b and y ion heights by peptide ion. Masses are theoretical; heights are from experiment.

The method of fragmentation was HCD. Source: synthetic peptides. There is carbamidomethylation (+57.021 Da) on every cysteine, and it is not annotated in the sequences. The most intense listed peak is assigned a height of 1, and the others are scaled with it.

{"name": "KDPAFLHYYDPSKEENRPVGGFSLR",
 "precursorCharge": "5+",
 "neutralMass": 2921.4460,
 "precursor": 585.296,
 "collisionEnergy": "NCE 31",
 "mz_values": [175.119, 244.129, 405.219, 412.219, 486.751, 496.935, 525.946, 551.809, 558.297, 559.287, 616.331, 625.796, 636.346, 650.994, 672.372, 680.852, 705.348, 717.838, 744.900, 751.035, 788.416, 809.430, 836.942, 837.752, 861.431],
 "intensity_values": [0.09, 0.09, 0.06, 0.02, 0.03, 0.07, 0.03, 0.06, 1.00, 0.17, 0.15, 0.22, 0.03, 0.03, 0.07, 0.28, 0.10, 0.02, 0.12, 0.10, 0.14, 0.03, 0.10, 0.05, 0.03],
 "assignment": ["y1", "b2", "b7 2+", "b4", "b8 2+", "y13 3+", "y14 3+", "y10 2+", "y15 3+", "b5", "y11 2+", "b10 2+", "y6", "y17 3+", "b6", "y12 2+", "y18 3+", "b12 2+", "y13 2+", "y19 3+", "y14 2+", "b7", "y15 2+", "y21 3+", "y22 3+"]}

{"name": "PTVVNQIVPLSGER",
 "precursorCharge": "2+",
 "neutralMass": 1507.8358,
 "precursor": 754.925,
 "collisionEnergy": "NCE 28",
 "mz_values": [175.119, 199.108, 298.176, 361.183, 397.245, 448.215, 511.287, 556.807, 561.299, 639.346, 655.875, 658.352, 752.430, 757.420, 851.499, 870.504, 998.563, 1112.606, 1211.674, 1310.743, 1411.790],
 "intensity_values": [0.07, 0.18, 0.39, 0.04, 0.26, 0.07, 0.12, 0.01, 0.02, 0.15, 0.02, 1.00, 0.18, 0.61, 0.16, 0.39, 0.20, 0.49, 0.26, 0.09, 0.03],
 "assignment": ["y1", "b2", "b3", "y3", "b4", "y4", "b5", "y10 2+", "y5", "b6", "y12 2+", "y6", "b7", "y7", "b8", "y8", "y9", "y10", "y11", "y12", "y13"]}

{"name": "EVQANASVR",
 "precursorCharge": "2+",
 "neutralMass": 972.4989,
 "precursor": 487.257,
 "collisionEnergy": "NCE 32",
 "mz_values": [175.119, 229.118, 274.187, 357.177, 361.219, 432.257, 546.299, 617.337, 745.395],
 "intensity_values": [0.17, 0.08, 0.10, 0.06, 0.30, 0.28, 0.56, 1.00, 0.68],
 "assignment": ["y1", "b2", "y2", "b3", "y3", "y4", "y5", "y6", "y7"]}